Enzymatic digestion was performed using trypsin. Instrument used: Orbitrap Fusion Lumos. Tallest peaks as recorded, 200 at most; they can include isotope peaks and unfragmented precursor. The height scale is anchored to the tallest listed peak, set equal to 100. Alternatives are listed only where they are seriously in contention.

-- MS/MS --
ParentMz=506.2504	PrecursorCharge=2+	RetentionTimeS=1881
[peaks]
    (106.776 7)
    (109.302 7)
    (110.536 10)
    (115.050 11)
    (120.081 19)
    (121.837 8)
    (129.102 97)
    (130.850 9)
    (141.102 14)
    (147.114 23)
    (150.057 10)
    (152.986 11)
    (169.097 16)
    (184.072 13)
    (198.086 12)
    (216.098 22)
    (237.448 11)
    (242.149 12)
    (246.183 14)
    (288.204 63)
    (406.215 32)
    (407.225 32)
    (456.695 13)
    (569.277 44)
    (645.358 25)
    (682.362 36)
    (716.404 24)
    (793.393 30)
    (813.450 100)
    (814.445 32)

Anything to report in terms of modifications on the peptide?
Yes. Present: carbamidomethylation on C7.

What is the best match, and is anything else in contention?
GGSQLYC(cam)VK (99%)

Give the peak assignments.
- b2, 115.050
- y1-H2O, 129.102
- y1, 147.114
- b3-H2O, 184.072
- y2, 246.183
- y3, 406.215
- y4, 569.277
- y5, 682.362
- y6-NH3, 793.393

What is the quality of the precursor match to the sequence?
The deviation from the calculated m/z of 506.2500 is +0.7 ppm.

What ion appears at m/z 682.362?
The peak at m/z 682.362 is assigned to y5, which represents the last 5 residues (LYCVK), charge 1+.

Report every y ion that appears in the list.
y1, y2, y3, y4 and y5.